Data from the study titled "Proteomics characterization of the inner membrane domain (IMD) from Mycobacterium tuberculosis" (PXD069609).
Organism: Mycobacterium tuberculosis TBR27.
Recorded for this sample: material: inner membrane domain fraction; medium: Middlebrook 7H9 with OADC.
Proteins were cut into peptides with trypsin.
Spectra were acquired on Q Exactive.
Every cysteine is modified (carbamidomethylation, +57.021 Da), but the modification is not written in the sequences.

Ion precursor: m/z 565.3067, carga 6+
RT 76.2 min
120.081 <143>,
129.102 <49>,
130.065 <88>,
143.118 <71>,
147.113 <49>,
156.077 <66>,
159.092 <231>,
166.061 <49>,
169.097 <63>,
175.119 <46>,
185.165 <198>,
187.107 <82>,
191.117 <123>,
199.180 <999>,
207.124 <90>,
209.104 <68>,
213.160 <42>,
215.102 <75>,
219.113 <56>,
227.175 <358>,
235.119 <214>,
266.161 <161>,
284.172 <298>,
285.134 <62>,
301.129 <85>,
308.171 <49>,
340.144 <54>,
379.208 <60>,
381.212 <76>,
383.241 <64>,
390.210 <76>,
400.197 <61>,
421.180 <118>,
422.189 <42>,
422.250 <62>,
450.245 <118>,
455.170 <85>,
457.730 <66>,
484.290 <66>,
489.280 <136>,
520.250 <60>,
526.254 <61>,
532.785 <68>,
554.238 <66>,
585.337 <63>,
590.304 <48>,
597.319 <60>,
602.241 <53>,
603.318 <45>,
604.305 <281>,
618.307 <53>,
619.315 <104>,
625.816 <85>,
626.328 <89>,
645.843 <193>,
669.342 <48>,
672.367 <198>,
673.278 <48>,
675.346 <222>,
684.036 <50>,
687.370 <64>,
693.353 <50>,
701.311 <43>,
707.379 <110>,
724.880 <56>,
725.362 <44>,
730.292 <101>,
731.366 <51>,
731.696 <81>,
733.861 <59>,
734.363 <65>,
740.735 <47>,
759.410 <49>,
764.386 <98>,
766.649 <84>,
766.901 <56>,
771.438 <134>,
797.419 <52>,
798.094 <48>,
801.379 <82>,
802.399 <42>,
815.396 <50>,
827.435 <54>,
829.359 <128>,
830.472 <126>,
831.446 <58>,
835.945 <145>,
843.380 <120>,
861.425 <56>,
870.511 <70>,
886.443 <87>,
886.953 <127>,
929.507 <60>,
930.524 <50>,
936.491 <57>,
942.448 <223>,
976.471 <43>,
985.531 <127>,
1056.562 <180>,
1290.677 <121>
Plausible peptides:
1. LLVDMAHFAGLVAAGLHPSPVPHADVVSTTVHK | 0.99
Chemical formula: C154H244N42O42S | Precursor error: -0.1 ppm | Share of listed intensity explained: 43% | Backbone bonds with an ion: 16 of 32 | Source protein: Serine hydroxymethyltransferase 1 (glyA1, P9WGI9) | Position in protein: 207-239 | Measured neutral mass: 3385.797 Da
Identified fragments:
120.081: imm(F)
129.102: y1-H2O
147.113: y1
199.180: a2
227.175: b2
266.161: y2-H2O
284.172: y2
308.171: int. GLH
340.144: int. MAH
379.208: int. AGLH
381.212: int. PSPV
383.241: y3
421.180: int. PHAD
422.189: int. PHAD isotope
455.170: int. DMAH
484.290: y4
520.250: int. PHADV
585.337: y5
597.319: y11++
603.318: y17+++
619.315: int. PHADVV
645.843: y12++
672.367: y6
707.379: y21+++
724.880: b15-H2O++
771.438: y7
827.435: y16-NH3++
835.945: y16++
870.511: y8
985.531: y9
1056.562: y10
1290.677: y12
Further peaks fit a co-eluting peptide: AFWNVVNWADVQSR (3+, m/z 564.61): y1 175.119, b2 219.113, y3 390.210, y4 489.280, y5 604.305, b5 618.307, y6 675.346, y7 861.425